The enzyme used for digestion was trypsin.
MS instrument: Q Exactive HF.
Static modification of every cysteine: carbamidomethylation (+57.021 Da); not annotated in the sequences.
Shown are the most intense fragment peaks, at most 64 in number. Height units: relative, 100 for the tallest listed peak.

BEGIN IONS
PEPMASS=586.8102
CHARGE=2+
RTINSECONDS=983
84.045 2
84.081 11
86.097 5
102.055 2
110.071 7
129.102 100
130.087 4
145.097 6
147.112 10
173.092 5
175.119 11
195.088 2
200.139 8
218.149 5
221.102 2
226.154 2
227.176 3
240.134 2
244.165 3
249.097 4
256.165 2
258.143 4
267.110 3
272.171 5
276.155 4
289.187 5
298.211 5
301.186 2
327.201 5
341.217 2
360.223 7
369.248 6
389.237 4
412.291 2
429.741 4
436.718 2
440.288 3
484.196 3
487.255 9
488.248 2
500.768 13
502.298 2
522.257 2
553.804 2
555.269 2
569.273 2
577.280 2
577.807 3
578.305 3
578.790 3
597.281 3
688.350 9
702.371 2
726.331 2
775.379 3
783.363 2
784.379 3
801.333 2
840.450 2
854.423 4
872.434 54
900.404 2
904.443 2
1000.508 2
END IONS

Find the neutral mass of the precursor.
1171.606 Da, calculated as (m/z − 1.00728) × 2.

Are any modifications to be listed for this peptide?
No modification to report.

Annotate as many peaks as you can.
84.045 [E-H2O immonium], 84.081 [K-NH3 immonium], 86.097 [L/I immonium], 102.055 [E immonium], 129.102 [y1-H2O], 130.087 [y1-NH3], 145.097 [a2], 147.112 [y1], 173.092 [b2], 258.143 [y2-H2O], 276.155 [y2], 301.186 [b3], 389.237 [y3], 436.718 [y8²⁺], 500.768 [y9²⁺], 577.807 [precursor-H2O²⁺], 578.305 [precursor-NH3²⁺], 688.350 [y6], 775.379 [y7], 784.379 [b8], 854.423 [y8-H2O], 872.434 [y8]

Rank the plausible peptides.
{"TAKPSPSDIEK": "99%"}

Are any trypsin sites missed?
None were missed.

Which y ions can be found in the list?
y1, y2, y3, y6, y7, y8 and y9.

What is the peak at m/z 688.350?
That peak, m/z 688.350, is y6: the last 6 residues (PSDIEK), charge 1+.

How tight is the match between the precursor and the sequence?
Since the calculated m/z is 586.8115, the error works out to -2.2 ppm.